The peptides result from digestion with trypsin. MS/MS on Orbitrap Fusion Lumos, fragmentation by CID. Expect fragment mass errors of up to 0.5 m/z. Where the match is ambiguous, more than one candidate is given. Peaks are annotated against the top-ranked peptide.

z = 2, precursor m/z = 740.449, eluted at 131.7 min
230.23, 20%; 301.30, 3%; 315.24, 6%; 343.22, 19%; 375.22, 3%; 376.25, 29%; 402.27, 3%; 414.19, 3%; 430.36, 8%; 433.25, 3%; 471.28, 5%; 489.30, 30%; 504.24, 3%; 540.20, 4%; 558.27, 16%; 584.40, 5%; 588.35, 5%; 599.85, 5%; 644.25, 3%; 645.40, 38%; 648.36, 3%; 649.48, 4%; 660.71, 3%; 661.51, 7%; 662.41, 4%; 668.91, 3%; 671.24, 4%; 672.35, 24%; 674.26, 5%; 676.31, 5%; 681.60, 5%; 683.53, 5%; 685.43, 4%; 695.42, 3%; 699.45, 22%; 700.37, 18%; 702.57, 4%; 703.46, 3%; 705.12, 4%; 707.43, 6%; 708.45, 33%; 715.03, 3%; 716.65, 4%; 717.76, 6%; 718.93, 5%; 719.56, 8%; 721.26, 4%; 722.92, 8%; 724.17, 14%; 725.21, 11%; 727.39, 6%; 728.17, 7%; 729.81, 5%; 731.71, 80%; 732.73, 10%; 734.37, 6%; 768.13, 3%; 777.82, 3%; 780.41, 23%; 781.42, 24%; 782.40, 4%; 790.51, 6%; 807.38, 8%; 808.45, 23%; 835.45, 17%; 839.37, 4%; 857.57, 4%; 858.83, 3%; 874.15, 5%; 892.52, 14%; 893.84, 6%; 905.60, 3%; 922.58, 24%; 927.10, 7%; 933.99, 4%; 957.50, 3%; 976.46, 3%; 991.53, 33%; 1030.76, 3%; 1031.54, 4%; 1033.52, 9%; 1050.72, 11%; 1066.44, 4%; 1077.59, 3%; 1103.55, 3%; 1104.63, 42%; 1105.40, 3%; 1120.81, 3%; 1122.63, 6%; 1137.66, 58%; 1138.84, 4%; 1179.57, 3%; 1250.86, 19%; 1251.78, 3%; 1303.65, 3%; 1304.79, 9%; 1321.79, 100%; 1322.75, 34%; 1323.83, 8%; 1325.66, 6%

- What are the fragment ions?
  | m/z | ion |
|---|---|
| 376.25 | y1 +K(tmt) |
| 489.30 | y2 +L |
| 588.35 | y3 +V |
| 645.40 | y4 +G |
| 808.45 | y5 +Y |
| 922.58 | y6 +N |
| 1050.72 | y7 +Q |
| 1137.66 | y8 +S |
| 343.22 | b1 +(tmt)-L |
| 430.36 | b2 +S |
| 558.27 | b3 +Q |
| 672.35 | b4 +N |
| 835.45 | b5 +Y |
| 892.52 | b6 +G |
| 991.53 | b7 +V |
| 1104.63 | b8 +L |
| 790.51 | y5-H2O |
| 905.60 | y6-NH3 |
| 1033.52 | y7-NH3 |
| 315.24 | a1 |
| 402.27 | a2 |
| 731.71 | precursor-H2O++ |
| 1138.84 | y8 iso1 |

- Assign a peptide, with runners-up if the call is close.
  1. (tmt)-LSQNYGVLK(tmt) - 99%

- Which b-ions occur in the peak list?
  b1, b2, b3, b4, b5, b6, b7 and b8.

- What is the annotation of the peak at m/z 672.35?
  The ion observed at m/z 672.35 is b4. It represents the first 4 residues (LSQN), charge 1+.

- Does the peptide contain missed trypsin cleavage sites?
  Missed cleavages: none.